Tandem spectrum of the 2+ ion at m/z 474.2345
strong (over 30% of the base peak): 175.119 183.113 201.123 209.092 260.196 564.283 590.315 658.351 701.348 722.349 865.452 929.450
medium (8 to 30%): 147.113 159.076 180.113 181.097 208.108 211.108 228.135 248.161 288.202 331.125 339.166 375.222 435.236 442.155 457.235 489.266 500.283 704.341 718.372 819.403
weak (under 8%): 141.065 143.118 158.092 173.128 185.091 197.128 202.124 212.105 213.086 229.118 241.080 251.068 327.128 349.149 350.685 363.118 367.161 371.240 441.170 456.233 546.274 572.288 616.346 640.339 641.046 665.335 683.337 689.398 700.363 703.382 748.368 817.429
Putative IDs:
1. QPGTEM[+15.9949]LR, 99%
Elemental formula: C38H66N12O14S
Precursor mass error: +0.2 ppm
Intensity explained: 30%
Bond coverage: 7 of 7
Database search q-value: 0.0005
Source protein: Laminin subunit alpha-5 (LAMA5, O15230)
Location: 1668-1675
Organism: Homo sapiens
Matched peaks:
mz,ion
175.119,y_1
288.202,y_2
435.236,y_3
564.283,y_4
665.335,y_5
722.349,y_6
819.403,y_7
158.092,y_1-NH3
371.240,y_3-CH4SO
500.283,y_4-CH4SO
546.274,y_4-H2O
658.351,y_6-CH4SO
704.341,y_6-H2O
208.108,b_2-H2O
209.092,b_2-NH3
367.161,b_4-NH3
Likely co-fragmented peptide: EVQTNDLK (2+), giving y_1 147.113, b_2 229.118, y_2 260.196, y_3 375.222, y_4 489.266, y_5 590.315, y_6 718.372

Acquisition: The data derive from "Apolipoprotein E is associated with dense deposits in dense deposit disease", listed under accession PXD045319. Sample source (organism): Homo sapiens. Conditions of this sample: material: laser-microdissected glomeruli (FFPE kidney biopsy); clinical group: C3 glomerulonephritis. The protease used was trypsin.